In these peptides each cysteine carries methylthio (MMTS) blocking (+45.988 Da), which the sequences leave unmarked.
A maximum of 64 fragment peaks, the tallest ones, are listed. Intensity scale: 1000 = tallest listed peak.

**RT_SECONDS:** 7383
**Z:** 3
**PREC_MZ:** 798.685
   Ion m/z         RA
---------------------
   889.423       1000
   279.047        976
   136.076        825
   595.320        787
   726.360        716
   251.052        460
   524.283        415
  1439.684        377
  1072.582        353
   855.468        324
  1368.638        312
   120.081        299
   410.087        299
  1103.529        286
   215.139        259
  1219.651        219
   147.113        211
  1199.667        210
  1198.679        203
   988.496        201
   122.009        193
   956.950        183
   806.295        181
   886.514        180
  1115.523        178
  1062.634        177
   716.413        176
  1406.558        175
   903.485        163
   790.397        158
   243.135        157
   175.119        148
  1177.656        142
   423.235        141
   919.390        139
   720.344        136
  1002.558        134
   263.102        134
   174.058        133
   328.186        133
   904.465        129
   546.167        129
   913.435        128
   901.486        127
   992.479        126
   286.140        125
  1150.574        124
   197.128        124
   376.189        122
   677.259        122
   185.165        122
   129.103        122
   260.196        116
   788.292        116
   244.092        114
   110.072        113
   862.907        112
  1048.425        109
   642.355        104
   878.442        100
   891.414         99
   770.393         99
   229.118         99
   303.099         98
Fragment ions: 175.119 y1, 423.235 y3, 524.283 y4, 595.320 y5, 726.360 y6, 889.423 y7, 988.496 y8, 1103.529 y9, 243.135 b2, 677.259 b6, 806.295 b7, 919.390 b8, 1048.425 b9, 1406.558 b12, 546.167 b5-18, 788.292 b7-18, 215.139 a2, 244.092 int EN, 286.140 int DGL, 120.081 immonium F, 136.076 immonium Y
Candidate: ELCDGLELENEDVYMATTFR
ID confidence: very high
Also possible: -
Molecular formula: C101H156N24O37S3
Calculated mass: 2393.0225 Da
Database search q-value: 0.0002
Measured neutral mass: 2393.033 Da

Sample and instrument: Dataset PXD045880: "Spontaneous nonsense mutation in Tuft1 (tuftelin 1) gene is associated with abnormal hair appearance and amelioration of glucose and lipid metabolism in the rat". Species sampled: Rattus norvegicus. The sample: strain: BXH6 recombinant inbred; material: liver; genotype: wild type. The enzyme used for digestion was trypsin. Acquired on Orbitrap Exploris 480 with HCD.